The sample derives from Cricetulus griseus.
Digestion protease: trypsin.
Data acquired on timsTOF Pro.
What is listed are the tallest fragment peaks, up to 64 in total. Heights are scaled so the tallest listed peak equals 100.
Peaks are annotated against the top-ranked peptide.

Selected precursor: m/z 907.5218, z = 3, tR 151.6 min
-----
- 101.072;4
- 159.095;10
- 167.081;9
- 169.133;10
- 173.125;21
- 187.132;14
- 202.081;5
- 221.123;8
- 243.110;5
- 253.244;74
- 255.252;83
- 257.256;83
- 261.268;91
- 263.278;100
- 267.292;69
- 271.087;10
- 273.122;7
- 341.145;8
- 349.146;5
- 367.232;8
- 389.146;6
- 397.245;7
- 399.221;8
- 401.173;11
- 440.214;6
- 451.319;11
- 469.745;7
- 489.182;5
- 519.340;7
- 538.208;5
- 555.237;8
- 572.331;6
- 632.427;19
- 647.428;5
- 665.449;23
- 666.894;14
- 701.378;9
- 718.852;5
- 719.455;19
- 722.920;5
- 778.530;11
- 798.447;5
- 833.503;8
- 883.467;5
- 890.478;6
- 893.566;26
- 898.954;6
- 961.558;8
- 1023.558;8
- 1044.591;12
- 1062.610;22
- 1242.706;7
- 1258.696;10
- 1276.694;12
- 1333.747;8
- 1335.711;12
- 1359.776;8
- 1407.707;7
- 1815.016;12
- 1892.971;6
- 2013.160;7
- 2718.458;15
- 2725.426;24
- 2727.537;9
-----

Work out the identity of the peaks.
- 451.32: y1 +K(+304.21)
- 665.45: y3 +TL
- 778.53: y4 +I
- 893.57: y5 +D
- 666.89: y9++
- 519.34: b2 +(+304.21)-TI
- 632.43: b3 +L
- 719.46: b4 +S
- 833.50: b5 +N
- 961.56: b6 +Q
- 1062.61: b7 +T
- 1044.59: b7-H2O
- 1258.70: b9-NH3
- 101.07: imm. Q

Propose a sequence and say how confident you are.
1. (+304.21)-TILSNQTVNIPENVDITLK(+304.21) (confidence 99%)